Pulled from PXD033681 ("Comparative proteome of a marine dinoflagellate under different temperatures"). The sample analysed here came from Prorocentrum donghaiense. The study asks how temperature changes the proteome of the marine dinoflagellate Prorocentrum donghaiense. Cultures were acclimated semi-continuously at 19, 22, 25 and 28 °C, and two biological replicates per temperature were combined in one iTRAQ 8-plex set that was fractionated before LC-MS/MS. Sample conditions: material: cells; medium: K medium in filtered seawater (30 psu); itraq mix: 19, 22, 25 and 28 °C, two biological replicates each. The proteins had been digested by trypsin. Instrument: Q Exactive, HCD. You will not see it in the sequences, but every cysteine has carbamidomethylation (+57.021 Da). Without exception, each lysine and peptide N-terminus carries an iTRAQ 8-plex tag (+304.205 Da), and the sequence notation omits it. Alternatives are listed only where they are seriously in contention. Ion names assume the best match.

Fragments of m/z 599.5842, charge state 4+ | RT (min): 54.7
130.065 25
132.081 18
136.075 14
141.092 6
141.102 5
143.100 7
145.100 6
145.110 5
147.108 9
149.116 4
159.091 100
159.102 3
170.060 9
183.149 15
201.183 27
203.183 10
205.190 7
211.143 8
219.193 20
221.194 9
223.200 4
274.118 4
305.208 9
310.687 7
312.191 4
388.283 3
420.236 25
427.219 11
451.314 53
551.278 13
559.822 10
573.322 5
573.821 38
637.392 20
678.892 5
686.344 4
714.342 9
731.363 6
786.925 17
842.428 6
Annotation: 451.314 (y1 +K), 637.392 (y2 +W), 420.236 (b1 +D), 551.278 (b2 +M), 714.342 (b3 +Y), 573.821 (b4++ +K), 678.892 (b6++ +PL), 786.925 (b8++ +TD), 310.687 (y2-NH3++), 686.344 (a3), 183.149 (internal PL-CO), 211.143 (internal PL), 312.191 (internal PLT), 427.219 (internal PLTD), 136.075 (Y immonium), 159.091 (W immonium), 305.208 (intact tag)
Hits: {"DMYKPLTDWWK": "99%"}
Calculated mass: 2394.3174 Da; Backbone bonds with an ion: 8 of 10; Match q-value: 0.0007; Precursor neutral mass: 2394.308 Da; Residues the ladder does not order: P5-L6, T7-D8